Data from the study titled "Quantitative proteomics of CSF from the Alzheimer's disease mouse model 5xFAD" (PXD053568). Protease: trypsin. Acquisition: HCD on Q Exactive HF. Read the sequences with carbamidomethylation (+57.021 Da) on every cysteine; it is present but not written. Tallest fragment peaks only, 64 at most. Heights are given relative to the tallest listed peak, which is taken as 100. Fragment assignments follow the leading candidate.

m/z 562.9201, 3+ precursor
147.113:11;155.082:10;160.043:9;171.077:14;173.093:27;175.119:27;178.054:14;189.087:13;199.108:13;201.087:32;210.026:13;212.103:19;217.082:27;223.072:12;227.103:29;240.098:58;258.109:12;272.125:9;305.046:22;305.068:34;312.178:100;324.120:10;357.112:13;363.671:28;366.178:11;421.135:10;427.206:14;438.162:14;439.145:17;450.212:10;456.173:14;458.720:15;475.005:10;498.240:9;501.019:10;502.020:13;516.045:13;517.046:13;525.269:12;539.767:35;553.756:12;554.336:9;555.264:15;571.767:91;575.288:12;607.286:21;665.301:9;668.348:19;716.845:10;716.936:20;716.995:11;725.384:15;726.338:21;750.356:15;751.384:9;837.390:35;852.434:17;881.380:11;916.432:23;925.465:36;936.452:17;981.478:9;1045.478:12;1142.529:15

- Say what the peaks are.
  175.12 [y1], 312.18 [y2], 427.21 [y3], 555.26 [y4], 668.35 [y5], 916.43 [y7], 458.72 [y7²⁺], 1045.48 [y8], 1142.53 [y9], 571.77 [y9²⁺], 607.29 [y10²⁺], 258.11 [b2], 751.38 [y6-CH4SO], 852.43 [y7-CH4SO], 981.48 [y8-CH4SO], 539.77 [y9-CH4SO²⁺], 575.29 [y10-CH4SO²⁺], 240.10 [b2-H2O], 456.17 [b4-H2O]

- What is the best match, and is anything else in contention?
  EQTDAPETM(ox)LQDHR
Conf.: very strong

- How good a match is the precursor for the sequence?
  Since the calculated m/z is 562.9178, the error works out to +4.1 ppm.

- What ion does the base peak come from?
  m/z 312.178 is y2: the last 2 residues (HR), charge 1+.

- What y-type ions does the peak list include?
  y1, y2, y3, y4, y5, y7, y8, y9 and y10.